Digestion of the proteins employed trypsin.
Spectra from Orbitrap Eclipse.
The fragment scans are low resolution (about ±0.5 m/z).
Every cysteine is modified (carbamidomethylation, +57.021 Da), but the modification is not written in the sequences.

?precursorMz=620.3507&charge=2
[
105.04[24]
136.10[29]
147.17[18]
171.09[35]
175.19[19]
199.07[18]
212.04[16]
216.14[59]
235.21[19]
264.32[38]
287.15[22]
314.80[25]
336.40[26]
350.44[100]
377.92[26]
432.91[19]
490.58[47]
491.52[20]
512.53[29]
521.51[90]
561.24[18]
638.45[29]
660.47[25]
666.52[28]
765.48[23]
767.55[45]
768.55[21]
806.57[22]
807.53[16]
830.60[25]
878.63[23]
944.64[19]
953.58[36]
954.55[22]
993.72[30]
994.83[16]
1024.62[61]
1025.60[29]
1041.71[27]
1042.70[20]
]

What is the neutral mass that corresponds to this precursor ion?
Result 1238.687 Da; calc: (m/z − 1.00728) × 2.

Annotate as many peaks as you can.
147.17 -> y1, 171.09 -> a2, 199.07 -> b2, 521.51 -> y10^2+, 561.24 -> y5, 660.47 -> y6, 830.60 -> y8, 944.64 -> y9, 1024.62 -> y10-NH3, 1025.60 -> y10-NH3 iso1, 1041.71 -> y10, 1042.70 -> y10 iso1

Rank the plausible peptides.
#1 VVPNGLVDEAVK	99%

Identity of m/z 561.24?
m/z 561.24 represents y5, namely the last 5 residues (DEAVK), charge 1+.

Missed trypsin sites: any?
None.

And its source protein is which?
Uncharacterized protein (TGME49_219170, S8FZH9), residues 267 to 278.